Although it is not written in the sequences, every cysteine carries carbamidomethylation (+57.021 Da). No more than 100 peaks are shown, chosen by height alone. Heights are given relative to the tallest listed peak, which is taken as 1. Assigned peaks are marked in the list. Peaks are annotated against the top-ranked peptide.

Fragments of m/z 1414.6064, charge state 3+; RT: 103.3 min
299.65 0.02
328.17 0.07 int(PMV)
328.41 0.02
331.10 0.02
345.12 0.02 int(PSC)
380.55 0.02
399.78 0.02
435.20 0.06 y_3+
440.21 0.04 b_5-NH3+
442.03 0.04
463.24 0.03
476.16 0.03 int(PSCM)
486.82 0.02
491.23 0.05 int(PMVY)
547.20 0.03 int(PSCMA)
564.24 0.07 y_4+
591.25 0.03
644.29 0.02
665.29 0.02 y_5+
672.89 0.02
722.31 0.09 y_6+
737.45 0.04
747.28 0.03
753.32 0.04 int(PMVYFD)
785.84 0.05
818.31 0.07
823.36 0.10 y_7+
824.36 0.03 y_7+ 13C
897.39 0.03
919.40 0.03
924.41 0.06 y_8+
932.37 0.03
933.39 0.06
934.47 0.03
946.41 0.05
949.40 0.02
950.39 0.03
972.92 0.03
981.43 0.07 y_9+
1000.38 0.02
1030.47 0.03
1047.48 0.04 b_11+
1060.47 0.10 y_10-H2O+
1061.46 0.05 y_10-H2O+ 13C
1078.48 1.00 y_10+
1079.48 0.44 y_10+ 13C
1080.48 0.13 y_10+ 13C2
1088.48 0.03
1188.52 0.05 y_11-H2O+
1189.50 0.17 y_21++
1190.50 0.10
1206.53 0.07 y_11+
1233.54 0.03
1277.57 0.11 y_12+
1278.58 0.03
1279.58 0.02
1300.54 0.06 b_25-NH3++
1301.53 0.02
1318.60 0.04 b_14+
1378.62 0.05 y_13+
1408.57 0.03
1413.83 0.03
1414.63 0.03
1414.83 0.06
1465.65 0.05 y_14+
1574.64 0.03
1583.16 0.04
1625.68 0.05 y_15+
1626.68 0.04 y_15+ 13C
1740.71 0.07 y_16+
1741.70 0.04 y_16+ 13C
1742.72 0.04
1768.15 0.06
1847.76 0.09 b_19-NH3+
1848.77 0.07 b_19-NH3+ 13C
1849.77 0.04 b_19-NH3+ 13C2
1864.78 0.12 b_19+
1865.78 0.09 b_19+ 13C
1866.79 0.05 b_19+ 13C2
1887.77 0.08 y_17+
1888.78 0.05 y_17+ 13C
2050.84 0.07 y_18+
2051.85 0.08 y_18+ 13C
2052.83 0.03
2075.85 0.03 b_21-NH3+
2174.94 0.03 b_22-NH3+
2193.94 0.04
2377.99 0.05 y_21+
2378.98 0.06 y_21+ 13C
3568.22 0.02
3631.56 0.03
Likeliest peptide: QGALSCSGGTKPSSPSCMAPMVYFDCSTAQPGTTGTECQK
Est. probability: 0.99
Could also be: none
Chemical formula: C172H273N49O64S6; Matched intensity: 74%; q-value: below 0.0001; From protein: VWFD domain-containing protein (A0A671UB16); Residues: 668-707; Precursor neutral mass: 4240.797 Da

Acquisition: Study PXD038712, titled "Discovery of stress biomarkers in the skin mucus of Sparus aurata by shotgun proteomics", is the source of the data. The sample was sourced from Sparus aurata. The sample: material: skin mucus; treatment: hypoxia. Enzymatic digestion was performed using trypsin. Acquisition was done on Q Exactive.